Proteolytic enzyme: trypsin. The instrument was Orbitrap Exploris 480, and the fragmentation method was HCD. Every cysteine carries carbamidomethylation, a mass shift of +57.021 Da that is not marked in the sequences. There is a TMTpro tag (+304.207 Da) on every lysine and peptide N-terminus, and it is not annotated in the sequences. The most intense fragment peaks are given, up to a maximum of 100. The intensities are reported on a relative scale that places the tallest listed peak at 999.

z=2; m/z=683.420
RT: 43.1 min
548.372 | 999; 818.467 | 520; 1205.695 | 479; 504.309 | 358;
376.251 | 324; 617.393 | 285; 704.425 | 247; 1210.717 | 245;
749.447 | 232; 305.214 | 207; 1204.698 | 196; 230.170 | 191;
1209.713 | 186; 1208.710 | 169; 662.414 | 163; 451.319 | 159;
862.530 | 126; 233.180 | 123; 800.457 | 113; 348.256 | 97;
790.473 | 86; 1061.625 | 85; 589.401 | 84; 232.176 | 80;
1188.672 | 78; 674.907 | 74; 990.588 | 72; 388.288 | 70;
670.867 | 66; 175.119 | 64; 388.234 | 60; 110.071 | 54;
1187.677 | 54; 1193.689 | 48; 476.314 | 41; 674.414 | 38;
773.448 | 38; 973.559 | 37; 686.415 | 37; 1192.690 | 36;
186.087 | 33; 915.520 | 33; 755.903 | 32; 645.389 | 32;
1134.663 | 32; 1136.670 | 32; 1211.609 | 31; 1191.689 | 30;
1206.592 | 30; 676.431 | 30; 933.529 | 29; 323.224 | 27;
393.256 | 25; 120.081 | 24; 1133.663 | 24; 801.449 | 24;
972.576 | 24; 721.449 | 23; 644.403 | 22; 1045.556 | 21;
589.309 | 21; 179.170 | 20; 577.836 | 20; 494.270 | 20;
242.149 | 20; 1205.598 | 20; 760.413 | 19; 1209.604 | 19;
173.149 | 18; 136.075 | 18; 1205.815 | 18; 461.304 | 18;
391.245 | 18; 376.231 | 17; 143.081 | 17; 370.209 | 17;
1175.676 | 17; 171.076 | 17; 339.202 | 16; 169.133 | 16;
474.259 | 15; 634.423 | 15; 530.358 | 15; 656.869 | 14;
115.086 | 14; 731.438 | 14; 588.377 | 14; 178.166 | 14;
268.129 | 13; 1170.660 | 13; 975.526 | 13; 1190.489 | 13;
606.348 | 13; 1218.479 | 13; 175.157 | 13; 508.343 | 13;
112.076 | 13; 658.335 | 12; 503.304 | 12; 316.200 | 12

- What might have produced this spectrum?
  AQLSNPK
ID confidence: near certain

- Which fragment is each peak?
  451.319 y1 | 548.372 y2 | 662.414 y3 | 749.447 y4 | 862.530 y5 | 990.588 y6 | 376.251 b1 | 504.309 b2 | 617.393 b3 | 704.425 b4 | 818.467 b5 | 915.520 b6 | 530.358 y2-H2O | 644.403 y3-H2O | 645.389 y3-NH3 | 731.438 y4-H2O | 972.576 y6-H2O | 973.559 y6-NH3 | 686.415 b4-H2O | 800.457 b5-H2O | 348.256 a1 | 476.314 a2 | 589.401 a3 | 676.431 a4 | 790.473 a5 | 674.414 precursor-H2O++ | 674.907 precursor-NH3++ | 242.149 int(QL) | 305.214 intact tag

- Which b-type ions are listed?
  b1, b2, b3, b4, b5 and b6.

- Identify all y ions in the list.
  y1, y2, y3, y4, y5 and y6.

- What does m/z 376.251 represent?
  m/z 376.251 is assigned as b1, that is, the first residue (A), charge 1+.

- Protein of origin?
  Apolipoprotein B-100 (APOB, P04114), residues 2812 to 2818.